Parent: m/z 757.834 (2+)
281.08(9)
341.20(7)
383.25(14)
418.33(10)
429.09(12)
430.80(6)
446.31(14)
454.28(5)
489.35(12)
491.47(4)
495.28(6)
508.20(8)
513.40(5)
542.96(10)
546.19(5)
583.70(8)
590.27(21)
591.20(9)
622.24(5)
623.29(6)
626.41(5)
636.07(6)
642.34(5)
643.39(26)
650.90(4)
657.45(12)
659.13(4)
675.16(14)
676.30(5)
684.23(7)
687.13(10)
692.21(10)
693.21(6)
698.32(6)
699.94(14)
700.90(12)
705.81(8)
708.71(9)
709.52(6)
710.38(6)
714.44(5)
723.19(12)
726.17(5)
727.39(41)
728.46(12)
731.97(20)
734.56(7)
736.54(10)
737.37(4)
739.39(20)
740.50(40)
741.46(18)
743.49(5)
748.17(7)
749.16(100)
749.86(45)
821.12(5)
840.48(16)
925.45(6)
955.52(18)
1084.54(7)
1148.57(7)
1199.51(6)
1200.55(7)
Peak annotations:
418.33 → y3
489.35 → y4
590.27 → y5
727.39 → y6
840.48 → y7
955.52 → y8
1084.54 → y9
542.96 → y9(2+)
1199.51 → y10
675.16 → b6
925.45 → b8
710.38 → y6-17
657.45 → y11(2+) or b6-18
749.16 → precursor-18(2+)
591.20 → y5 isotope
676.30 → b6 isotope
728.46 → y6 isotope
ID: NSNDEDIHTANER
How sure: 99%
Molecular formula: C58H91N21O27
Explained intensity: 39%
Bonds covered: 8 of 12
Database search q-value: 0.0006
Protein: Argininosuccinate lyase (ASL, P04424)
Residues: 82-94
Protein's organism: Homo sapiens
Order not fixed by the main ion series: N1-N3, N11-R13

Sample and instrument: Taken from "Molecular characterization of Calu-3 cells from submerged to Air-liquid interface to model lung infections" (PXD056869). Organism: Homo sapiens. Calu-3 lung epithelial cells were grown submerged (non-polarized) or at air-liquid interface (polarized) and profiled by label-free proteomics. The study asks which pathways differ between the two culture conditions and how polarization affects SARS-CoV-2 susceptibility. Conditions of this sample: strain: Calu-3; material: lung epithelial cells. Proteins were digested with trypsin. Acquired on LTQ Orbitrap Velos with CID. Fragment masses are of low resolution, good to about 0.5 m/z.